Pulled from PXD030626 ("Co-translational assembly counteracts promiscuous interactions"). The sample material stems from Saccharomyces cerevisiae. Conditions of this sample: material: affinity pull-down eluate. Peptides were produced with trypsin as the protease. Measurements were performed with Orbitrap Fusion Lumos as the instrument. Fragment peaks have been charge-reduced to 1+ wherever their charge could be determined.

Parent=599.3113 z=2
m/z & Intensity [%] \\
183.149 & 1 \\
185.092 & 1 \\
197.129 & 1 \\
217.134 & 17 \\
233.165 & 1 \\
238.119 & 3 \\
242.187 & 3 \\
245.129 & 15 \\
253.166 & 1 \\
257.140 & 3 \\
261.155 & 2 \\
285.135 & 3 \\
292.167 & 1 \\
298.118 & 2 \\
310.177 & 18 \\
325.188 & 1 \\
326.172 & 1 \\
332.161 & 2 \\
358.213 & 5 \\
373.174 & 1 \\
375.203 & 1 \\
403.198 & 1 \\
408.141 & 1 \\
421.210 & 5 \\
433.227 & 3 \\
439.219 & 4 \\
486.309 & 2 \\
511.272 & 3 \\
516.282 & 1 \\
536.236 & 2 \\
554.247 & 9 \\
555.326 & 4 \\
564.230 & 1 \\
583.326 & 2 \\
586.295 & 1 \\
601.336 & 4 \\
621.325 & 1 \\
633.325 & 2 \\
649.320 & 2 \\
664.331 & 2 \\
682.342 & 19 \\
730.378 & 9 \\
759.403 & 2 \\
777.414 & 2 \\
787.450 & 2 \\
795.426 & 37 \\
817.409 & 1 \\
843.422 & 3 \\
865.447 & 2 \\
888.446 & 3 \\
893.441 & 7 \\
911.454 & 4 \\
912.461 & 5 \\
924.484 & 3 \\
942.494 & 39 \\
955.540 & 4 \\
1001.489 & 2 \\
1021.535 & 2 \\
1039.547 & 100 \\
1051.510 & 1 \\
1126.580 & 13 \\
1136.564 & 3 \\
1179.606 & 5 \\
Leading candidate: ASPFLKDEYK
Assignment confidence: near certain
Elemental formula: C56H84N12O17 | Calculated monoisotopic mass: 1196.6077 Da | Explained intensity: 82% | Bond coverage: 9 of 9 | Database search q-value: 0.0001 | Measured neutral mass: 1196.608 Da | Stretches of unproven order: none
Assignments:
| m/z | ion |
|---|---|
| 310.177 | y_2 |
| 439.219 | y_3 |
| 554.247 | y_4 |
| 682.342 | y_5 |
| 795.426 | y_6 |
| 942.494 | y_7 |
| 1039.547 | y_8 |
| 1126.580 | y_9 |
| 403.198 | b_4 |
| 516.282 | b_5 |
| 759.403 | b_7 |
| 888.446 | b_8 |
| 1051.510 | b_9 |
| 292.167 | y_2-H2O |
| 421.210 | y_3-H2O |
| 536.236 | y_4-H2O |
| 664.331 | y_5-H2O |
| 777.414 | y_6-H2O |
| 924.484 | y_7-H2O |
| 1021.535 | y_8-H2O |
| 511.272 | y_8-H2O 2+ |
| 238.119 | b_3-H2O |
| 375.203 | a_4 |
| 185.092 | int SP |
| 217.134 | int PF-CO |
| 242.187 | int LK |
| 245.129 | int PF |
| 332.161 | int SPF |
| 358.213 | int PFL |
| 373.174 | int KDE |
| 408.141 | int DEY |
| 486.309 | int PFLK |
| 601.336 | int PFLKD |
| 730.378 | int PFLKDE |